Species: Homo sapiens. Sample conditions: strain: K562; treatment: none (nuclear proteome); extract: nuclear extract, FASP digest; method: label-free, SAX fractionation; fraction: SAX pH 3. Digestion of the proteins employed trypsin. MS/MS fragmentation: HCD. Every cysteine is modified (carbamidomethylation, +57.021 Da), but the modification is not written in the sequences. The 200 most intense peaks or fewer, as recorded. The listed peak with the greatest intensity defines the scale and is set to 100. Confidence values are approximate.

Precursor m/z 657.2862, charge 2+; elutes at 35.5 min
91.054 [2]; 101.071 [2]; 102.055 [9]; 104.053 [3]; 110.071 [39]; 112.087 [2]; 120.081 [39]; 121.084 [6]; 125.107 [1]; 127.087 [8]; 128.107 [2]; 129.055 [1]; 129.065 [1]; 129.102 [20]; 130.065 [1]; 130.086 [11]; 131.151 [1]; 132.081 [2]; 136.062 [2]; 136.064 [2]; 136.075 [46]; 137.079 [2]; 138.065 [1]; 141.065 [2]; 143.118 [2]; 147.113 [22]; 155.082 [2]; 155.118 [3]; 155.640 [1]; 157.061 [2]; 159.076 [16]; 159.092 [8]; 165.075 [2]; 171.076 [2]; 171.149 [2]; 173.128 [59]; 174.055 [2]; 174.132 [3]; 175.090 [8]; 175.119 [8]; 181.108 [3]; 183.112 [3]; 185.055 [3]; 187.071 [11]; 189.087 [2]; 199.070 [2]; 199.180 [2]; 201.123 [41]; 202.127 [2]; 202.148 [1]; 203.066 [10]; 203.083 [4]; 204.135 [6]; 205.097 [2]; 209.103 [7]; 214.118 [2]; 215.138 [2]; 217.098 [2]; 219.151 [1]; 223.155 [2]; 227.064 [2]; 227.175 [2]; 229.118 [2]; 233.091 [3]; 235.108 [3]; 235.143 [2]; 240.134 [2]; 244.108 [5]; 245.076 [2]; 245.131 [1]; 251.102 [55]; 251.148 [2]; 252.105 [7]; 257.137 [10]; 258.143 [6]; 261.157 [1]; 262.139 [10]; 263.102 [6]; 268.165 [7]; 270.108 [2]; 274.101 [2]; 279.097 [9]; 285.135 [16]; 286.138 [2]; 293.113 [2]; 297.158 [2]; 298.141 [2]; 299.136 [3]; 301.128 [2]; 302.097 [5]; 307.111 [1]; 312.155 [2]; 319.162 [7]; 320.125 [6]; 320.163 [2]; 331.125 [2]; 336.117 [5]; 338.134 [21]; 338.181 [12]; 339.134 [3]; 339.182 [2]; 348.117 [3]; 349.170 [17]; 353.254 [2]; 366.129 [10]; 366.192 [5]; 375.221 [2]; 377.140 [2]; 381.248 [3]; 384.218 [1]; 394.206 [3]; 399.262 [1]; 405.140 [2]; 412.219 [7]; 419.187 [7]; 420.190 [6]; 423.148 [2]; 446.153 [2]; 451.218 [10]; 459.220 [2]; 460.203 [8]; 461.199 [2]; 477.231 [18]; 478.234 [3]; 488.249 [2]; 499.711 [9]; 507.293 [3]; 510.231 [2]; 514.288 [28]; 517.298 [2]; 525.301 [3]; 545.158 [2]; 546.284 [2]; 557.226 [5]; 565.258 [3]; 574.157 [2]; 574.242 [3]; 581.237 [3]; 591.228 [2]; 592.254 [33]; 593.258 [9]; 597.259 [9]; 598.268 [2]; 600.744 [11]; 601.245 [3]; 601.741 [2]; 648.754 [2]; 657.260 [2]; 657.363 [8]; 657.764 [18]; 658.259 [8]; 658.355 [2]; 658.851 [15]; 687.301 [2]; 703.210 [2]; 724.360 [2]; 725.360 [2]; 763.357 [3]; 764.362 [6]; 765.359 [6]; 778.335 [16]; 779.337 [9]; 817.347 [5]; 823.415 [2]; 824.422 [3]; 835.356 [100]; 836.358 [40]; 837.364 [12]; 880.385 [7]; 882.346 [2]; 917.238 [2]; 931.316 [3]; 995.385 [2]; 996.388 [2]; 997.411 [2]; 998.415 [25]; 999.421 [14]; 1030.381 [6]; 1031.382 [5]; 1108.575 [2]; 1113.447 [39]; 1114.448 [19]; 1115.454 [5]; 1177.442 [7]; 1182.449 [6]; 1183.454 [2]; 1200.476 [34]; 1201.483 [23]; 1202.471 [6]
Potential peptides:
* ISN(+0.98)YGWDQSDK - very strong
Modifications: deamidation on N3 | Precursor error: +0.5 ppm | Share of listed intensity explained: 57% | Bond coverage: 10 of 10 | Source protein: Calcyclin-binding protein (CACYBP, Q9HB71) | Location: 75-85 | Species: Homo sapiens | Residues whose order the peaks leave open: none
Peak assignments:
y(1)	147.113
y(2)	262.139
y(3)	349.170
y(4)	477.231
y(5)	592.254
y(6)	778.335
y(7)	835.356
y(8)	998.415
y(8)^2	499.711
y(9)	1113.447
y(9)^2	557.226
y(10)	1200.476
y(10)^2	600.744
b(2)	201.123
y(1)-H2O	129.102
y(1)-NH3	130.086
y(4)-H2O	459.220
y(4)-NH3	460.203
y(5)-H2O	574.242
y(7)-H2O	817.347
b(2)-H2O	183.112
b(3)-H2O	298.141
b(4)-H2O	461.199
a(2)	173.128
int. SN(+0.98)-H2O	185.055
int. SN(+0.98)	203.066
int. GW	244.108
int. N(+0.98)Y-CO	251.102
int. N(+0.98)Y	279.097
int. DQS	331.125
int. N(+0.98)YG	336.117
int. SN(+0.98)Y-H2O	348.117
int. SN(+0.98)Y	366.129
int. SN(+0.98)YG	423.148
int. DQSD	446.153
Imm-Q	101.071
Imm-Y	136.075
Imm-W	159.092
Imm-Y+i	137.079
a(2)+i	174.132
b(2)+i	202.127
int. N(+0.98)Y-CO+i	252.105
y(4)+i	478.234
y(5)+i	593.258
y(10)^2+i	601.245
y(6)+i	779.337
y(7)+i	836.358
y(7)+2i	837.364
y(8)+i	999.421
y(9)+i	1114.448
y(9)+2i	1115.454
y(10)+i	1201.483